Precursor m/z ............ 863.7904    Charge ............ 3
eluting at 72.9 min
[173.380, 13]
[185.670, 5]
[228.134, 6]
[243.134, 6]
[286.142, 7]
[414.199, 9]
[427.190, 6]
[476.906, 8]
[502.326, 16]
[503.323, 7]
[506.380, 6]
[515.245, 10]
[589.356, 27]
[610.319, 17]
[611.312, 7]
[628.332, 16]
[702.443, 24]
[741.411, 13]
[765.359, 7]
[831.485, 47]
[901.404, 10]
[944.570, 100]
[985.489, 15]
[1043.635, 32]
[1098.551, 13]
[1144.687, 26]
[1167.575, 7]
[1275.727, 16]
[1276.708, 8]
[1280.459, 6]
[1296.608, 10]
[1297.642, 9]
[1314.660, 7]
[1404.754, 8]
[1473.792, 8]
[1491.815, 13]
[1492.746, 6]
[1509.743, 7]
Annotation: 502.326 y4+ | 589.356 y5+ | 702.443 y6+ | 831.485 y7+ | 944.570 y8+ | 1043.635 y9+ | 1144.687 y10+ | 1275.727 y11+ | 1404.754 y12+ | 1491.815 y13+ | 286.142 b3+ | 414.199 b4+ | 515.245 b5+ | 628.332 b6+ | 741.411 b7+ | 985.489 b9+ | 1314.660 b12+ | 1473.792 y13-H2O+ | 610.319 b6-H2O+ | 611.312 b6-NH3+ | 228.134 internal-VQ | 243.134 internal-Q(deam)I
Best candidate: ADVQTLLDQ(deam)ISEMTVIELSELLK
Reliability: 95%
Not ruled out: none in contention
Elemental formula: C113H193N25O41S; Theoretical neutral mass: 2588.3507 Da; Precursor mass error: -0.5 ppm; Bonds covered: 16 of 22; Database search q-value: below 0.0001; Measured neutral mass: 2588.349 Da; Stretches of unproven order: A1-V3, D8-Q9, E20-K23

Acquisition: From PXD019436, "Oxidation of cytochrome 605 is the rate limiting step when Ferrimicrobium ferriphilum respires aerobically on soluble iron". Taxon: Ferrimicrobium acidiphilum DSM 19497. The sample: strain: DSM 19497; material: cells. Proteolytic enzyme: trypsin. Note that the data were acquired on Orbitrap Fusion with HCD fragmentation.